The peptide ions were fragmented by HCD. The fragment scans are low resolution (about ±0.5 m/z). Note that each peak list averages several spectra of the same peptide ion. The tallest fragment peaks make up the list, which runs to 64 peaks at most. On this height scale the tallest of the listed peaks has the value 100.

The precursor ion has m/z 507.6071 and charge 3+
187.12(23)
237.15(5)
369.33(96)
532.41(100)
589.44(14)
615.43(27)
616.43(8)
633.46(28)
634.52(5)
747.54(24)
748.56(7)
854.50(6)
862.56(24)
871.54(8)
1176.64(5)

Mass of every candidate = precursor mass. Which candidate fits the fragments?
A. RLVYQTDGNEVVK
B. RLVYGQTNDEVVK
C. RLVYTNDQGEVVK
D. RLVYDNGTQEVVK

Answer: C (RLVYTNDQGEVVK). Counting the matched b and y ions gives 4 for A, 5 for B, 7 for C and 4 for D.

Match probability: 0.99
Peak annotations: 532.41 -> b4 | 369.33 -> b3 | 633.46 -> b5 | 615.43 -> b5-H2O | 862.56 -> b7 | 747.54 -> b6 | 871.54 -> y8-NH3 | 748.56 -> b6 iso1 | 634.52 -> b5 iso1 | 1176.64 -> b10